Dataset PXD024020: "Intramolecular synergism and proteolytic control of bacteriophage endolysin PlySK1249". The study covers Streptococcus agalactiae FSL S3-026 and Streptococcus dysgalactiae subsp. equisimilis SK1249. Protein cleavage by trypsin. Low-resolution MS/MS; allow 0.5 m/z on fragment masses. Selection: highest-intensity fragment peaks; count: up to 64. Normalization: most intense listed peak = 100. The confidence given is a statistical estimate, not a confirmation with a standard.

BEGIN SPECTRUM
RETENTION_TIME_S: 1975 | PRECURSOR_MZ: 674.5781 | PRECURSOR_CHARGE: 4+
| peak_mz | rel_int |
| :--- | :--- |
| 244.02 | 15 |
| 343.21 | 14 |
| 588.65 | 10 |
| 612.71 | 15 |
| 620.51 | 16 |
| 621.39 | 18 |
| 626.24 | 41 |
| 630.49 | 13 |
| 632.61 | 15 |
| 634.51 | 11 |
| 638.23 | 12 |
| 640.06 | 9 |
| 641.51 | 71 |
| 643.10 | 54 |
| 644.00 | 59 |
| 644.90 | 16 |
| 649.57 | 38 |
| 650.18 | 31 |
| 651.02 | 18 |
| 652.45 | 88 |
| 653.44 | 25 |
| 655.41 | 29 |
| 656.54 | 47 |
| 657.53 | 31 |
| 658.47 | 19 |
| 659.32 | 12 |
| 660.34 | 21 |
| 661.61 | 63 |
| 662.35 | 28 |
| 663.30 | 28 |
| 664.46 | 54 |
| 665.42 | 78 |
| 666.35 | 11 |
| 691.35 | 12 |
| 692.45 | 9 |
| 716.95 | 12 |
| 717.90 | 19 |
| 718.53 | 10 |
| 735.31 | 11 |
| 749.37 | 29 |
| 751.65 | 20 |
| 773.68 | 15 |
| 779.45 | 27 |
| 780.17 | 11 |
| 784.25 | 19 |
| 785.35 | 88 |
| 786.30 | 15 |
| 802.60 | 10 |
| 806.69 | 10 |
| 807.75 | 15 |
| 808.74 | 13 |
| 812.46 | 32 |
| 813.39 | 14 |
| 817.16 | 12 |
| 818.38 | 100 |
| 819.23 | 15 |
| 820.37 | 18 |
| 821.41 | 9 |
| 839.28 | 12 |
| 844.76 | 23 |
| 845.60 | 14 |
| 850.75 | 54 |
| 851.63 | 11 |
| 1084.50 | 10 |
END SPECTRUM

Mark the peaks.
  621.39 y5
  749.37 y6 +Q
  820.37 y7 +A
  807.75 y14++
  717.90 y19+++
  785.35 y21+++ +TT
  818.38 y22+++ +V
  244.02 b2 +DQ
  343.21 b3 +V
  660.34 b12++
  716.95 b13++ +N
  751.65 y20+++ or b14-H2O++
  821.41 y7 13C

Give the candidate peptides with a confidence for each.
DQVTTPQVVNHVNSNNQAQQM(ox)AQK, probability 99%